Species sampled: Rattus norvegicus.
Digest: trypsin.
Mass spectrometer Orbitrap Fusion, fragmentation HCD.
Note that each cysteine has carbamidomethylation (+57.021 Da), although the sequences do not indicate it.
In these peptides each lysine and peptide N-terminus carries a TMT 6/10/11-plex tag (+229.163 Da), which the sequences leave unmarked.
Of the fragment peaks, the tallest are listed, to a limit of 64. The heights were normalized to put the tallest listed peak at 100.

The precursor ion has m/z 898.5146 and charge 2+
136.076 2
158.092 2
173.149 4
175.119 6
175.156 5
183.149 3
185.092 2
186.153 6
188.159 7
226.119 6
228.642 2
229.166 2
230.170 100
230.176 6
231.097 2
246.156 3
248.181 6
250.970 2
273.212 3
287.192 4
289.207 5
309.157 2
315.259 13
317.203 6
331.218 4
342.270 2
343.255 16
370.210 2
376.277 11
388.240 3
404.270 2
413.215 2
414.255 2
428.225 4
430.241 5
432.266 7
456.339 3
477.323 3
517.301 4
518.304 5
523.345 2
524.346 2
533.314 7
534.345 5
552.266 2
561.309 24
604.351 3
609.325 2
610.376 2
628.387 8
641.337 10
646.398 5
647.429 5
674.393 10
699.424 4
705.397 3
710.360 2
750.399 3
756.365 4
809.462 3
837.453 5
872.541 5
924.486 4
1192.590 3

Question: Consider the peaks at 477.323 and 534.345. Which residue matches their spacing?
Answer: The interval measures 57.022 and matches glycine (G), residue mass 57.021.

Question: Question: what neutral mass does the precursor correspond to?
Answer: 1795.015 Da, obtained as 2 × (m/z − 1.00728).

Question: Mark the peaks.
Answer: 376.277 = y1 +K | 477.323 = y2 +T | 534.345 = y3 +G | 647.429 = y4 +L | 872.541 = y6 +PQ | 331.218 = b1 +T | 432.266 = b2 +T | 561.309 = b3 +E | 674.393 = b4 +L | 837.453 = b5 +Y | 924.486 = b6 +S | 414.255 = b2-H2O | 404.270 = a2 | 533.314 = a3 | 646.398 = a4 | 809.462 = a5 | 136.076 = imm(Y) | 230.170 = intact tag

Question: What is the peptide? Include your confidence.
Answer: TTELYSPQLGTK 0.99

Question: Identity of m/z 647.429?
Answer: m/z 647.429 is labelled y4, which refers to the last 4 residues (LGTK), charge 1+.

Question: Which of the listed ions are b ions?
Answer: b1, b2, b3, b4, b5 and b6.